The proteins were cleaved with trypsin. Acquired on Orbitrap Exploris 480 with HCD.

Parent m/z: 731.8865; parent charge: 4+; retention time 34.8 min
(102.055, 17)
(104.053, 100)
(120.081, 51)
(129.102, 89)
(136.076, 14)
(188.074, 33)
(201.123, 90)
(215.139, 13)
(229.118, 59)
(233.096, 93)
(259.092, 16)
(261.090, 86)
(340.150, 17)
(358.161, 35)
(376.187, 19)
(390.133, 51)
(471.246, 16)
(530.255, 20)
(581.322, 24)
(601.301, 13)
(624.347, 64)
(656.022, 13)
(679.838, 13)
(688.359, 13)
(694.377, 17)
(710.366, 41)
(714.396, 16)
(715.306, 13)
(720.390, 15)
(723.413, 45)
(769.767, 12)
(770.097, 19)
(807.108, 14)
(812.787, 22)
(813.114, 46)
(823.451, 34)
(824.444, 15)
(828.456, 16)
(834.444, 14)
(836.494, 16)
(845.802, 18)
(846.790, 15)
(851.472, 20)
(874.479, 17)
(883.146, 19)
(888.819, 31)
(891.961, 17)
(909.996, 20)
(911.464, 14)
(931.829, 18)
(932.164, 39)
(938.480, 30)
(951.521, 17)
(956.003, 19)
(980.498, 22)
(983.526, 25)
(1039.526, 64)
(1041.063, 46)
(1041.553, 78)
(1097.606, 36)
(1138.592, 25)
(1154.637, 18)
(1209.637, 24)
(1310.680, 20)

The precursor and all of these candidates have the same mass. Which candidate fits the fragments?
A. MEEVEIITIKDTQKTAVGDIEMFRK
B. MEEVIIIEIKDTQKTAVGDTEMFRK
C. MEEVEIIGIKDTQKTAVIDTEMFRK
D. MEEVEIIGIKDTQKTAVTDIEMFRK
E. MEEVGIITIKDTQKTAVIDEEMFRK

Answer: D
Per candidate, the matched b and y ions number 14 for A, 9 for B, 20 for C, 22 for D and 8 for E.

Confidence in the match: confident
Peak annotations: 581.322 is y4 | 710.366 is y5 | 823.451 is y6 | 938.480 is y7 | 1039.526 is y8 | 1138.592 is y9 | 1209.637 is y10 | 1310.680 is y11 | 834.444 is y14^2+ | 891.961 is y15^2+ | 956.003 is y16^2+ | 1041.063 is y18^2+ | 694.377 is y18^3+ | 1097.606 is y19^2+ | 769.767 is y20^3+ | 812.787 is y21^3+ | 845.802 is y22^3+ | 888.819 is y23^3+ | 931.829 is y24^3+ | 261.090 is b2 | 390.133 is b3 | 679.838 is b12^2+ | 129.102 is y1-H2O | 233.096 is a2 | 201.123 is int VT | 229.118 is int EV | 259.092 is int EE | 340.150 is int EEV-H2O | 358.161 is int EEV | 471.246 is int EVEI | 102.055 is immonium E | 104.053 is immonium M | 120.081 is immonium F | 770.097 is y20^3+ isotope | 813.114 is y21^3+ isotope | 932.164 is y24^3+ isotope